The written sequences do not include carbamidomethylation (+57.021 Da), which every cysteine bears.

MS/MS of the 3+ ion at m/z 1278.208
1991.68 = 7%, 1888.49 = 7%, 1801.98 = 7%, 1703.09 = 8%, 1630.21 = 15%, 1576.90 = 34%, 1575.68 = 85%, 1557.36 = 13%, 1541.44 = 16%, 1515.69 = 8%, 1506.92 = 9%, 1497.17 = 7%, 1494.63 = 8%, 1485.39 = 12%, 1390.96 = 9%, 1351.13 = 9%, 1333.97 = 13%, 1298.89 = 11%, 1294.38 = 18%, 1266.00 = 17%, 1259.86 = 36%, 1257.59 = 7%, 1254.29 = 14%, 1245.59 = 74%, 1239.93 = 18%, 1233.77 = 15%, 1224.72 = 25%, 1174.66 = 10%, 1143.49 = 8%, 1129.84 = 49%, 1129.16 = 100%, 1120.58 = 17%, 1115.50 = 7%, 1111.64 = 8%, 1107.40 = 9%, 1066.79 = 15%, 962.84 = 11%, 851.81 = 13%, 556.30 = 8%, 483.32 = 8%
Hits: unassigned
Observed mass: 3831.602 Da

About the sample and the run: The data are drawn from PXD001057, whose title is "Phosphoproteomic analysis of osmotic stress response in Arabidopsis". Organism: Arabidopsis thaliana. Conditions of this sample: strain: Columbia-0; genotype: wild type; time: 10 d growth, 5 min treatment; medium: modified Murashige and Skoog liquid medium with 1% sucrose; extract: soluble fraction, phosphopeptides enriched by TiO2; fraction: SCX fraction 4. Source instrument: LTQ Orbitrap. Fragment masses are of low resolution, good to about 0.5 m/z.